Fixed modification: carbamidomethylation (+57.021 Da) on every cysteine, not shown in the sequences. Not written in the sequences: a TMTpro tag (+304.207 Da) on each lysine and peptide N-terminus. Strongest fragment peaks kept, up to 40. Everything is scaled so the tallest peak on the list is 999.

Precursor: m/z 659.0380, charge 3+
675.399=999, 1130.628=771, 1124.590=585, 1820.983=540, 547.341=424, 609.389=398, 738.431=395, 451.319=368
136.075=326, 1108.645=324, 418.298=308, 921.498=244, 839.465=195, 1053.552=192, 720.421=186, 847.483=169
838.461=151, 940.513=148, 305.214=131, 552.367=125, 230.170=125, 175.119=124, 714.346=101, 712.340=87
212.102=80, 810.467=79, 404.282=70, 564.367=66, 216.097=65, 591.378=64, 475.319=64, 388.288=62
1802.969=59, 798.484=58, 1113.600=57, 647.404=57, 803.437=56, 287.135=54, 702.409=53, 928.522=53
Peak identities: 451.319 y(1) +K | 552.367 y(2) +T | 609.389 y(3) +G | 738.431 y(4) +E | 418.298 b(1) +L | 547.341 b(2) +E | 675.399 b(3) +Q | 838.461 b(4) +Y | 1053.552 b(6) +TN | 1124.590 b(7) +A | 591.378 y(3)-H2O | 720.421 y(4)-H2O | 921.498 b(5)-H2O | 647.404 a(3) | 810.467 a(4) | 216.097 int. TN | 287.135 int. TNA | 136.075 immonium Y | 305.214 tag ion
Peptide: LEQYTNAIEGTK
Est. probability: 0.99
Close rivals: nothing close
PTMs: only the fixed ones; Calculated mass: 1974.0919 Da; Error: +0.1 ppm; Share of listed intensity explained: 61%; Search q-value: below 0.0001; Source protein: Caldesmon 1 (Cald1, E9QA15)

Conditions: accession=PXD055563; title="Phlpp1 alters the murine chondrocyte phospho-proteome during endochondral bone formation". Organism: Mus musculus. The sample: material: chondrocytes; extract: total protein (unenriched); fraction: 05. The enzyme used for digestion was trypsin. Instrument for these spectra: Orbitrap Fusion Lumos.